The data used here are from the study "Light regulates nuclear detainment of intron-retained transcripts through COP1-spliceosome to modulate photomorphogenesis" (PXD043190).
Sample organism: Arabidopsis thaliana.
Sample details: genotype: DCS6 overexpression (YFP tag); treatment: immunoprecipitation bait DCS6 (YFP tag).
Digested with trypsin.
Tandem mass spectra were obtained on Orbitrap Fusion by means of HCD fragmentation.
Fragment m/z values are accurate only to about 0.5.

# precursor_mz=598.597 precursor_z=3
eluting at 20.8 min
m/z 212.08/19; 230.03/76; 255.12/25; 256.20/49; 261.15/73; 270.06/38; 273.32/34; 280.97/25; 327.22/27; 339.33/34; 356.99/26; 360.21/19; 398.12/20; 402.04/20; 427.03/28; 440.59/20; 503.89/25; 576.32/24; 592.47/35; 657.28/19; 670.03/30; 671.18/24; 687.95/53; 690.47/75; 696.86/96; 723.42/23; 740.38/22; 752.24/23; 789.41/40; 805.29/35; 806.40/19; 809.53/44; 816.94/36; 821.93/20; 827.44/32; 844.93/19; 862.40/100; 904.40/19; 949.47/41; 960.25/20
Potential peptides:
1. ATTQPGDSSSGDNSEVNK | high, 99%
Modifications: none | Calculated mass: 1792.7711 Da | Share of listed intensity explained: 36% | Bond coverage: 8 of 17 | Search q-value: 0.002 | Observed mass: 1792.769 Da | Order not fixed by the main ion series: A1-Q4, P5-S9, S14-E15, N17-K18
Peak labels: 261.15 y2, 360.21 y3, 576.32 y5, 690.47 y6, 805.29 y7, 862.40 y8, 949.47 y9, 696.86 y14++, 740.38 b8-H2O, 806.40 y7 isotope